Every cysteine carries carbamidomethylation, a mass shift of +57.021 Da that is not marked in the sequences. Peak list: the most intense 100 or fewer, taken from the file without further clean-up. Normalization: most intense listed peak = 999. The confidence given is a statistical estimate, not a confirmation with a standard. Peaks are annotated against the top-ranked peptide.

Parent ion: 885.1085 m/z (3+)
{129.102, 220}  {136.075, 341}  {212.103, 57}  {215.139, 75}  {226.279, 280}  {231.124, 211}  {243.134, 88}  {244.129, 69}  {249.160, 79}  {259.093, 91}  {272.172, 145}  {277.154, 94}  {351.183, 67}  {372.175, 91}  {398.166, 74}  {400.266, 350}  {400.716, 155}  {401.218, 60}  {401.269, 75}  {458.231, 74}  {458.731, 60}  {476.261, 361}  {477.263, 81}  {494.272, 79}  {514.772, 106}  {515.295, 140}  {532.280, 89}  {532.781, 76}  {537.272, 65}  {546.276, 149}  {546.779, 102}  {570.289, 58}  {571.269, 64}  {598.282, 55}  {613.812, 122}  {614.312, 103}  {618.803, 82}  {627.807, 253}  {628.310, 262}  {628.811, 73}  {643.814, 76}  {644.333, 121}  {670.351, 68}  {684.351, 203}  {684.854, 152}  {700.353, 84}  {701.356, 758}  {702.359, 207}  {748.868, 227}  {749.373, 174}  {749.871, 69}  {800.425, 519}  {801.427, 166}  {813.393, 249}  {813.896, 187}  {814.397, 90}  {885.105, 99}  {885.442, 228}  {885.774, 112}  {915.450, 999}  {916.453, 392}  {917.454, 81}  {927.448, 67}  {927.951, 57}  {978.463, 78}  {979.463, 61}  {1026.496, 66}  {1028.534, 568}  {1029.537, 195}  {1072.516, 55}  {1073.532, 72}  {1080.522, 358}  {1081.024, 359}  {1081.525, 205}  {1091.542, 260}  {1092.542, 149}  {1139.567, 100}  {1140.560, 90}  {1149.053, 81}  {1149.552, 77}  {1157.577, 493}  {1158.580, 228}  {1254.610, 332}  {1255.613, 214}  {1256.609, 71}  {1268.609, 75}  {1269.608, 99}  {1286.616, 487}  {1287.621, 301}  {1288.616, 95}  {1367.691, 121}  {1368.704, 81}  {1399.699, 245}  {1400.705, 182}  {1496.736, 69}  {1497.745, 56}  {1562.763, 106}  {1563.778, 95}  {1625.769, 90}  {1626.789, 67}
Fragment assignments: y2 +PR = 272.172; y3 +K = 400.266; y4 +D = 515.295; y5 +E = 644.333; y6 +G = 701.356; y6++ = 351.183; y7 +V = 800.425; y7++ = 400.716; y8 +D = 915.450; y8++ = 458.231; y9 +I = 1028.534; y9++ = 514.772; y10 +E = 1157.577; y11 +E = 1286.616; y11++ = 643.814; y12 +L = 1399.699; y12++ = 700.353; y13 +Y = 1562.763; y19++ = 1080.522; y20++ +H = 1149.053; b4 = 494.272; b9 = 978.463; b10 +L = 1091.542; b10++ = 546.276; b11 +Y = 1254.610; b11++ = 627.807; b12 +L = 1367.691; b12++ = 684.351; b13 +E = 1496.736; b13++ = 748.868; b14 +E = 1625.769; b14++ = 813.393; b16++ +ID = 927.448; y10-H2O = 1139.567; y10-H2O++ = 570.289; y11-H2O = 1268.609; b4-H2O = 476.261; b10-H2O = 1073.532; b10-H2O++ = 537.272; b11-H2O++ = 618.803; prec+++ = 885.105; int. PN = 212.103; int. LE-CO = 215.139; int. LE = 243.134; int. DK = 244.129; int. LY-CO = 249.160; int. EE = 259.093; int. LY = 277.154; int. LEE = 372.175; int. PNAD = 398.166; int. PNADSL = 598.282; imm Y = 136.075; y7++ isotope = 401.218; y3 isotope = 401.269; y8++ isotope = 458.731; b4-H2O isotope = 477.263; b10++ isotope = 546.779; b11++ isotope = 628.310; b11++ 2nd isotope = 628.811; b12++ isotope = 684.854; y6 isotope = 702.359; b13++ isotope = 749.373; b13++ 2nd isotope = 749.871; y7 isotope = 801.427; b14++ isotope = 813.896; b14++ 2nd isotope = 814.397; prec+++ isotope = 885.442; prec+++ 2nd isotope = 885.774; y8 isotope = 916.453; y8 2nd isotope = 917.454; b16++ isotope = 927.951; b9 isotope = 979.463; y9 isotope = 1029.537; y19++ isotope = 1081.024; y19++ 2nd isotope = 1081.525; b10 isotope = 1092.542; y20++ isotope = 1149.552; y10 isotope = 1158.580; b11 isotope = 1255.613; b11 2nd isotope = 1256.609; y11-H2O isotope = 1269.608; y11 isotope = 1287.621; y11 2nd isotope = 1288.616; b12 isotope = 1368.704; y12 isotope = 1400.705; b13 isotope = 1497.745; y13 isotope = 1563.778
Plausible peptides: {"IDKHPNADSLYLEEIDVGEDKPR": 0.99}
PTMs: none; Formula: C115H181N31O41; Theoretical neutral mass: 2652.3031 Da; Bond coverage: 15 of 22; Protein's organism: Chlamydomonas reinhardtii; Observed mass: 2652.304 Da; Residues whose order the peaks leave open: I1-K3, P5-S9, P22-R23

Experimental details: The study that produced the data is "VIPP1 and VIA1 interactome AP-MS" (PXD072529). Species listed for the study: Synechocystis sp. PCC 6803 and Chlamydomonas reinhardtii. Recorded for this sample: extract: co-immunoprecipitation eluate, in-gel trypsin digest. Proteolytic enzyme: trypsin. Ions fragmented via HCD.